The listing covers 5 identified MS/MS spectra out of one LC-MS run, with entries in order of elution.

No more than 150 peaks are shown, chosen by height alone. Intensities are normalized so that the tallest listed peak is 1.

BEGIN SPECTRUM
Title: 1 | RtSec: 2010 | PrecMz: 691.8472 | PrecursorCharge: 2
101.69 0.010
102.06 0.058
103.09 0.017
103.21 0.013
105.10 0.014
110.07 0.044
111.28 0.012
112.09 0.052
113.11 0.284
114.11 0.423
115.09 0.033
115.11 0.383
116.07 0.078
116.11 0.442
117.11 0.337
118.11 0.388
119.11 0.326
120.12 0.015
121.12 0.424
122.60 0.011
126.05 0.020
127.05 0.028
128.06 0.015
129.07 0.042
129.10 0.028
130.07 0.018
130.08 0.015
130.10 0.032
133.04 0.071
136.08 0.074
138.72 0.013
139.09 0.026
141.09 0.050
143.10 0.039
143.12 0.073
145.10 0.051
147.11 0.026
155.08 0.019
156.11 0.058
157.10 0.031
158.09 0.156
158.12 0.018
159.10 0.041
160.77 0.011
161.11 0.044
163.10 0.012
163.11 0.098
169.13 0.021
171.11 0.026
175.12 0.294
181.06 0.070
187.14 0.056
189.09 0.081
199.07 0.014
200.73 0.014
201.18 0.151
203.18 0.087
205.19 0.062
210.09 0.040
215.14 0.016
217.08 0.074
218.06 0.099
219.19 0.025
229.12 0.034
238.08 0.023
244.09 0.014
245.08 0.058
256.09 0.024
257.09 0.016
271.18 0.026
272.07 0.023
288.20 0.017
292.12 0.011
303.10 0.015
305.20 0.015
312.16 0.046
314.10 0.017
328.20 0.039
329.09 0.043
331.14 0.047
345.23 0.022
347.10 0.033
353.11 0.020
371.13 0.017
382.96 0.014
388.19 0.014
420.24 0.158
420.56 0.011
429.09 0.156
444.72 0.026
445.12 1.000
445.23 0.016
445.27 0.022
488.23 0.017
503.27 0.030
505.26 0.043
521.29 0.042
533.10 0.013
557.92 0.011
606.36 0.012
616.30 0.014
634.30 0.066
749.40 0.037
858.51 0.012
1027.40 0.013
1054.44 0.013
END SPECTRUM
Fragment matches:
175.12 → y(1) +R
288.20 → y(2) +L
345.23 → y(3) +G
505.26 → y(4) +C[Carbamidomethyl]
634.30 → y(5) +E
420.24 → b(1) +[iTRAQ8plex]-D
521.29 → b(2) +T
749.40 → b(4) +LD
158.09 → y(1)-NH3
271.18 → y(2)-NH3
328.20 → y(3)-NH3
488.23 → y(4)-NH3
616.30 → y(5)-H2O
503.27 → b(2)-H2O
329.09 → internal-EC[Carbamidomethyl]G-H2O
331.14 → internal-C[Carbamidomethyl]GL
347.10 → internal-EC[Carbamidomethyl]G
102.06 → Imm-E
112.09 → Imm-R-NH3
133.04 → Imm-C(cam)
113.11 → reporter
114.11 → reporter
115.11 → reporter
116.11 → reporter
117.11 → reporter
118.11 → reporter
119.11 → reporter
120.12 → reporter
121.12 → reporter
Interpretation: [iTRAQ8plex]-DTLDEC[Carbamidomethyl]GLR, 0.99
Monoisotopic mass: 1381.6814 Da; Precursor mass error: -1.1 ppm; Neutral mass: 1381.680 Da

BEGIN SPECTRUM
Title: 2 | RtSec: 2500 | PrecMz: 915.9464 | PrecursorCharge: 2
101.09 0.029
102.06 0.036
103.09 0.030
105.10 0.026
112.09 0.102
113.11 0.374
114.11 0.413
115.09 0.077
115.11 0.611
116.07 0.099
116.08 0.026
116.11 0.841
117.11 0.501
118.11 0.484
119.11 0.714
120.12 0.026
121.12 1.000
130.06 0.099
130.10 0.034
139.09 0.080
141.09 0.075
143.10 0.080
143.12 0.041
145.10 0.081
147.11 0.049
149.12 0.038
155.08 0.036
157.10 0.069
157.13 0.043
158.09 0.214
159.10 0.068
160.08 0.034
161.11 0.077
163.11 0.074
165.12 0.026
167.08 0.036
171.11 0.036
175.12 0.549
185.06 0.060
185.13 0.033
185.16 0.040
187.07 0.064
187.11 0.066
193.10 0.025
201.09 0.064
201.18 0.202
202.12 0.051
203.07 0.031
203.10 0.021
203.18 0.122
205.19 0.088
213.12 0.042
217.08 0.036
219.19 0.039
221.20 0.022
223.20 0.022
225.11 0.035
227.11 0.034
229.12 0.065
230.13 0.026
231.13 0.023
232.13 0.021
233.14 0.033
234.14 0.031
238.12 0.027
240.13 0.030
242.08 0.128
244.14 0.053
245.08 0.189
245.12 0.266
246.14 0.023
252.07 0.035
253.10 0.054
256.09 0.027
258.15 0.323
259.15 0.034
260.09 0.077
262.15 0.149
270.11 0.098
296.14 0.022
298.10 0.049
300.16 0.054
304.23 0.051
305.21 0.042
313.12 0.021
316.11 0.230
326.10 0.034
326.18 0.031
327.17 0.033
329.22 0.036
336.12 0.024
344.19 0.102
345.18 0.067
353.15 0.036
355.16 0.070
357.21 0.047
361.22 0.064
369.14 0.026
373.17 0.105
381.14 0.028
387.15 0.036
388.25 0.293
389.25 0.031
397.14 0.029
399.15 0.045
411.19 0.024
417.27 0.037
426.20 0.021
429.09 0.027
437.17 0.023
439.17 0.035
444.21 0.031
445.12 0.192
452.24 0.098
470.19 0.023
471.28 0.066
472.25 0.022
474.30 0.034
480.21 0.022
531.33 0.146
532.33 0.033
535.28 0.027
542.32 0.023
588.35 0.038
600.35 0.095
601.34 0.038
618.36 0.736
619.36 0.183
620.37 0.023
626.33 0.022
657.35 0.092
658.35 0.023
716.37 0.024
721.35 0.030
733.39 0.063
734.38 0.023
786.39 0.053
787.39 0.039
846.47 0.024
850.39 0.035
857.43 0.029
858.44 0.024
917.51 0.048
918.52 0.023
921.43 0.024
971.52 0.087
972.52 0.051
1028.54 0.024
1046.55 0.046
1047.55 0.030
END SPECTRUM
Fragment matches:
175.12 → y(1) +R
262.15 → y(2) +S
361.22 → y(3) +V
474.30 → y(4) +L
531.33 → y(5) +G
618.36 → y(6) +S
733.39 → y(7) +D
846.47 → y(8) +L
1046.55 → y(10) +EA
452.24 → b(1) +[iTRAQ8plex]-M[Oxidation]
158.09 → y(1)-NH3
244.14 → y(2)-H2O
245.12 → y(2)-NH3
344.19 → y(3)-NH3
600.35 → y(6)-H2O
1028.54 → y(10)-H2O
535.28 → b(2)-CH4SO
721.35 → b(4)-CH4SO
850.39 → b(5)-CH4SO
921.43 → b(6)-CH4SO
240.13 → internal-SGL-H2O
242.08 → internal-DSG-H2O
258.15 → internal-SGL
260.09 → internal-DSG
298.10 → internal-ADE-H2O
300.16 → internal-ALD
316.11 → internal-ADE
357.21 → internal-SGLV
373.17 → internal-LDSG
387.15 → internal-ADEA
102.06 → Imm-E
112.09 → Imm-R-NH3
305.21 → intact tag
113.11 → reporter
114.11 → reporter
115.11 → reporter
116.11 → reporter
117.11 → reporter
118.11 → reporter
119.11 → reporter
120.12 → reporter
121.12 → reporter
259.15 → internal-SGL isotope
532.33 → y(5) isotope
619.36 → y(6) isotope
620.37 → y(6) 2nd isotope
734.38 → y(7) isotope
1047.55 → y(10) isotope
Interpretation: [iTRAQ8plex]-M[Oxidation]M[Oxidation]ADEALDSGLVSR, 0.99
Monoisotopic mass: 1829.8806 Da; Precursor mass error: -1.3 ppm; Neutral mass: 1829.878 Da

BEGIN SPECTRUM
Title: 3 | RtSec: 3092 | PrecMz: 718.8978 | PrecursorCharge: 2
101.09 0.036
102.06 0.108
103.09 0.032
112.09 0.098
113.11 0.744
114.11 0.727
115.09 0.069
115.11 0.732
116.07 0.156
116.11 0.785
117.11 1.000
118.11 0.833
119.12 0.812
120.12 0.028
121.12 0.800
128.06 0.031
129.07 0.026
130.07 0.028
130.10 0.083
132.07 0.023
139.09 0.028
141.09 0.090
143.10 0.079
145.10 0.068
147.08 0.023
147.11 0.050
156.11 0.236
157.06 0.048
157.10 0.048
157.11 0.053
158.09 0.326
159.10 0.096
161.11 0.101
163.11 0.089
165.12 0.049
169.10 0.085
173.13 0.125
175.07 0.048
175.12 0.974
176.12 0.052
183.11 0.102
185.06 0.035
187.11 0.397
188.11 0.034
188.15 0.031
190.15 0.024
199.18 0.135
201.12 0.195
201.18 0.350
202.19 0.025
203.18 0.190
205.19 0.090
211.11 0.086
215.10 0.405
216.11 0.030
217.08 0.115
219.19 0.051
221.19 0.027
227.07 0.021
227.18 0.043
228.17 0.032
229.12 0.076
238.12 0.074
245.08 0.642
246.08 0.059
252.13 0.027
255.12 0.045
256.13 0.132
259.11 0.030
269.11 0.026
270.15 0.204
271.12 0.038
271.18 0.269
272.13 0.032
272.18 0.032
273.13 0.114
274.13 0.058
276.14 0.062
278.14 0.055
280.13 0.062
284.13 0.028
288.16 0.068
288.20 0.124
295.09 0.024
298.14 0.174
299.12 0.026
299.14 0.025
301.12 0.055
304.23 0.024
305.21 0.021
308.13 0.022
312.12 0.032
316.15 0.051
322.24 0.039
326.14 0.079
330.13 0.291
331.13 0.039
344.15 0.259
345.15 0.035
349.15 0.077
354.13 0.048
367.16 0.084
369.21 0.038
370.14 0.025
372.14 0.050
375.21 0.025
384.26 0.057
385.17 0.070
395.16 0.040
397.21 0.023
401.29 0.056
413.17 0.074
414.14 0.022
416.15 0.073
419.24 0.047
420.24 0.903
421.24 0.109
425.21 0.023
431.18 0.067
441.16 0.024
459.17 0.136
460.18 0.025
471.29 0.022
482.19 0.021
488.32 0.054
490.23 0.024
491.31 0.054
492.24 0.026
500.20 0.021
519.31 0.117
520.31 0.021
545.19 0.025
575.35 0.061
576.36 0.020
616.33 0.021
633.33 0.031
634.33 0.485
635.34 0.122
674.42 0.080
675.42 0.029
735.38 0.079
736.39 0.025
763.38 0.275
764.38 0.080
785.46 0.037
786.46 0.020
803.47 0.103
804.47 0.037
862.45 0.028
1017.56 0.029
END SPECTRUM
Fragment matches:
175.12 → y(1) +R
288.20 → y(2) +L
401.29 → y(3) +L
488.32 → y(4) +S
575.35 → y(5) +S
674.42 → y(6) +V
803.47 → y(7) +E
1017.56 → y(9) +VD
420.24 → b(1) +[iTRAQ8plex]-D
519.31 → b(2) +V
634.33 → b(3) +D
763.38 → b(4) +E
862.45 → b(5) +V
157.11 → y(1)-H2O
158.09 → y(1)-NH3
271.18 → y(2)-NH3
384.26 → y(3)-NH3
471.29 → y(4)-NH3
785.46 → y(7)-H2O
616.33 → b(3)-H2O
491.31 → a(2)
735.38 → a(4)
270.15 → internal-SSL-H2O
288.16 → internal-SSL
298.14 → internal-EVS-H2O
316.15 → internal-EVS
326.14 → internal-VDE-H2O
344.15 → internal-VDE
431.18 → internal-DEVS
102.06 → Imm-E
112.09 → Imm-R-NH3
305.21 → intact tag
113.11 → reporter
114.11 → reporter
115.11 → reporter
116.11 → reporter
117.11 → reporter
118.11 → reporter
119.12 → reporter
120.12 → reporter
121.12 → reporter
176.12 → y(1) isotope
272.18 → y(2)-NH3 isotope
345.15 → internal-VDE isotope
421.24 → b(1) isotope
520.31 → b(2) isotope
576.36 → y(5) isotope
635.34 → b(3) isotope
675.42 → y(6) isotope
736.39 → a(4) isotope
764.38 → b(4) isotope
786.46 → y(7)-H2O isotope
804.47 → y(7) isotope
Interpretation: [iTRAQ8plex]-DVDEVSSLLR, 0.99
Monoisotopic mass: 1435.7825 Da; Precursor mass error: -1.0 ppm; Neutral mass: 1435.781 Da

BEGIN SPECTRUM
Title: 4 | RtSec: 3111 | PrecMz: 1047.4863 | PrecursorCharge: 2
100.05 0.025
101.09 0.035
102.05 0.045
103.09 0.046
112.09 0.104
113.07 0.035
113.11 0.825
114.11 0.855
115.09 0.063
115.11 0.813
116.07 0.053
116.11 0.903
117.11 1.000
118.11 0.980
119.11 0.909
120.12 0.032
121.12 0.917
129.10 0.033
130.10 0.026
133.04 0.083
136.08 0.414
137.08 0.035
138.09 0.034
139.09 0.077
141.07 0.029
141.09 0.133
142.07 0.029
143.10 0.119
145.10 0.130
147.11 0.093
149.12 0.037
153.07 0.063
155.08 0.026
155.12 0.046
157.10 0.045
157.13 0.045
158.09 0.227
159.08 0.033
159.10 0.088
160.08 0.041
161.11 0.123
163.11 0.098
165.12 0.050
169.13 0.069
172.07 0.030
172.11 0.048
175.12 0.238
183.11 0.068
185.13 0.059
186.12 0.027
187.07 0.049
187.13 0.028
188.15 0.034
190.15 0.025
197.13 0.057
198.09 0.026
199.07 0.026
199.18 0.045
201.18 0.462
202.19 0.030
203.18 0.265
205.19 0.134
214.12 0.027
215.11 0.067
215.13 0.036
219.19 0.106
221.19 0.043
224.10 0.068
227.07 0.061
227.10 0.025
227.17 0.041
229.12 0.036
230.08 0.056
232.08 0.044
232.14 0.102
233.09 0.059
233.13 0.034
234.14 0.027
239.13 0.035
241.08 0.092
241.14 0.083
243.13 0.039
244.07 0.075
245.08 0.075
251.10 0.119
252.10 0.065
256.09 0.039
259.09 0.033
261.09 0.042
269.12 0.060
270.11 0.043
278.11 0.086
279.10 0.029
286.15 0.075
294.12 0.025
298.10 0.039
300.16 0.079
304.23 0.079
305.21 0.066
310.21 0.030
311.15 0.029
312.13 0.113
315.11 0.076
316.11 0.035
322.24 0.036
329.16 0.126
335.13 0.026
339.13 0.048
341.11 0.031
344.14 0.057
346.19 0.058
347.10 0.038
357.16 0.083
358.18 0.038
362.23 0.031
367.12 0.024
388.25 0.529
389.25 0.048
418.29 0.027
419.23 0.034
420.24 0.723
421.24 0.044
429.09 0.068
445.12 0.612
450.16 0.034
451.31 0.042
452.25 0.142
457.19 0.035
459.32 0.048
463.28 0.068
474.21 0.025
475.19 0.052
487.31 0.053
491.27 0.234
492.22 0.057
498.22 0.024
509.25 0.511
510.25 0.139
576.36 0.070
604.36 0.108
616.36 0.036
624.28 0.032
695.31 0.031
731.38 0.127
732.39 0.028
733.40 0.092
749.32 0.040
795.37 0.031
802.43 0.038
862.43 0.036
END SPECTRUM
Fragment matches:
175.12 → y(1) +R
232.14 → y(2) +G
346.19 → y(3) +N
509.25 → y(4) +Y
624.28 → y(5) +D
695.31 → y(6) +A
452.25 → b(1) +[iTRAQ8plex]-M[Oxidation]
795.37 → b(4) +VED
158.09 → y(1)-NH3
215.11 → y(2)-NH3
329.16 → y(3)-NH3
492.22 → y(4)-NH3
487.31 → b(2)-CH4SO
616.36 → b(3)-CH4SO
731.38 → b(4)-CH4SO
802.43 → b(5)-CH4SO
102.05 → Imm-E
112.09 → Imm-R-NH3
133.04 → Imm-C(cam)
136.08 → Imm-Y
305.21 → intact tag
113.11 → reporter
114.11 → reporter
115.11 → reporter
116.11 → reporter
117.11 → reporter
118.11 → reporter
119.11 → reporter
120.12 → reporter
121.12 → reporter
137.08 → Imm-Y isotope
510.25 → y(4) isotope
732.39 → b(4)-CH4SO isotope
Interpretation: [iTRAQ8plex]-M[Oxidation]VEDAC[Carbamidomethyl]M[Oxidation]LLADYNGR, 0.90
Monoisotopic mass: 2092.9535 Da; Precursor mass error: +2.2 ppm; Neutral mass: 2092.958 Da

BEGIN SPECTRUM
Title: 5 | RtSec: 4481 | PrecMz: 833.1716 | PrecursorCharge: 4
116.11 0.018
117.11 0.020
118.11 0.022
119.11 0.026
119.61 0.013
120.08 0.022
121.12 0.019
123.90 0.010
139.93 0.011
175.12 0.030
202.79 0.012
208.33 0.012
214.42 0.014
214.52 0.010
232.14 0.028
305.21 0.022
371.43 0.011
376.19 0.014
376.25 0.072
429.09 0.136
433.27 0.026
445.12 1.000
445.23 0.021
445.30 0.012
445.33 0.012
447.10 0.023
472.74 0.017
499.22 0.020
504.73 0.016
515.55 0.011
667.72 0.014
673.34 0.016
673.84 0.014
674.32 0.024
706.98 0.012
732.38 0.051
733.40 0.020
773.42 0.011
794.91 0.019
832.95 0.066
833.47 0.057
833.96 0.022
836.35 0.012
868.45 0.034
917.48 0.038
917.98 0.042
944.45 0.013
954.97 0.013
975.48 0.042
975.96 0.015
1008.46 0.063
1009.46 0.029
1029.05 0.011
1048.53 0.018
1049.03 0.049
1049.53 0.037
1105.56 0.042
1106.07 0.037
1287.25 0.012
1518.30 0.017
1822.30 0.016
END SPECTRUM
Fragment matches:
175.12 → y(1) +R
232.14 → y(2) +G
674.32 → y(7)
773.42 → y(8) +V
673.34 → y(13)++
917.48 → y(17)++
1048.53 → y(19)++ +FD
376.25 → b(1) +[iTRAQ8plex]-A
433.27 → b(2) +G
732.38 → b(5) +PSD
1008.46 → b(7) +M[Oxidation]E
305.21 → intact tag
116.11 → reporter
117.11 → reporter
118.11 → reporter
119.11 → reporter
121.12 → reporter
673.84 → y(13)++ isotope
917.98 → y(17)++ isotope
1009.46 → b(7) isotope
Interpretation: [iTRAQ8plex]-AGPSDM[Oxidation]ELLFDVFLETVRDTVAGNAEGR, 0.90
Monoisotopic mass: 3328.6552 Da; Precursor mass error: +0.6 ppm; Neutral mass: 3328.657 Da

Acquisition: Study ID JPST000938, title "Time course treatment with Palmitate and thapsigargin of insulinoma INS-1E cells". The sample was prepared from Rattus rattus. The sample: material: INS-1E insulinoma cells; strain: INS-1E. The protease used was trypsin. Acquired on LTQ Orbitrap Velos with HCD.